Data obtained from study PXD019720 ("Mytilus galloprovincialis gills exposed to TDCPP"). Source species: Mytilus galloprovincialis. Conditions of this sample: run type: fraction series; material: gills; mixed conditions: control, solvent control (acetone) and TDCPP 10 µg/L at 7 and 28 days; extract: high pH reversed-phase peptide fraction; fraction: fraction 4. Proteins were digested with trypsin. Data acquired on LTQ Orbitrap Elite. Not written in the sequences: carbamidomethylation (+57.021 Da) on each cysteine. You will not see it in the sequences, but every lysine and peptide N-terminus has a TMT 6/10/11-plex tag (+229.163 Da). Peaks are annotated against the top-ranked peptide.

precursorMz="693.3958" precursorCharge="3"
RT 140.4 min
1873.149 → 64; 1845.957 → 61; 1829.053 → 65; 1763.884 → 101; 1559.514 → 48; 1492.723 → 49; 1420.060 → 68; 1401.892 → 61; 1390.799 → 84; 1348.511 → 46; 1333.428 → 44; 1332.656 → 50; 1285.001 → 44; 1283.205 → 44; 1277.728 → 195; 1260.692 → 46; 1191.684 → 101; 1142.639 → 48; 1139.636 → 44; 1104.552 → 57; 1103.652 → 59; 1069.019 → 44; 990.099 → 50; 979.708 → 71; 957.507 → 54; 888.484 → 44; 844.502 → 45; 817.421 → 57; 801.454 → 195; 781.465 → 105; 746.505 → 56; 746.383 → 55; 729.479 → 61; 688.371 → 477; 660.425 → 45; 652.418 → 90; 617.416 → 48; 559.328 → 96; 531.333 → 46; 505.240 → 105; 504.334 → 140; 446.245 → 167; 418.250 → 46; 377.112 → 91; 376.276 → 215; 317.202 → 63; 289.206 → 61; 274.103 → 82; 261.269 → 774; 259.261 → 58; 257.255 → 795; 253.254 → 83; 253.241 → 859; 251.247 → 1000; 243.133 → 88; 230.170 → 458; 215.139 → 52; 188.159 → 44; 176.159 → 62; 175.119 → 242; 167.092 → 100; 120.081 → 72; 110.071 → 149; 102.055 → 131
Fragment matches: 175.119 = y1+ | 746.505 = y4+ | 1103.652 = y7+ | 1277.728 = y9+ | 1390.799 = y10+ | 317.202 = b1+ | 446.245 = b2+ | 559.328 = b3+ | 688.371 = b4+ | 801.454 = b5+ | 888.484 = b6+ | 1104.552 = b8+ | 1332.656 = b10+ | 729.479 = y4-NH3+ | 844.502 = y5-NH3+ | 1260.692 = y9-NH3+ | 957.507 = b7-H2O+ | 289.206 = a1+ | 418.250 = a2+ | 531.333 = a3+ | 102.055 = imm E | 230.170 = intact tag
Candidate sequences:
  SELELSSELDTLKR | 99%
Elemental formula: C84[13C]8H158N20[15N]2O31
Calculated monoisotopic mass: 2077.1672 Da
Precursor mass error: -0.8 ppm
Cleavages seen: 10 of 13
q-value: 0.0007
From protein: Uncharacterized protein (MGAL_10B065112, A0A8B6FZZ5)
Taxon: Mytilus galloprovincialis
Measured neutral mass: 2077.166 Da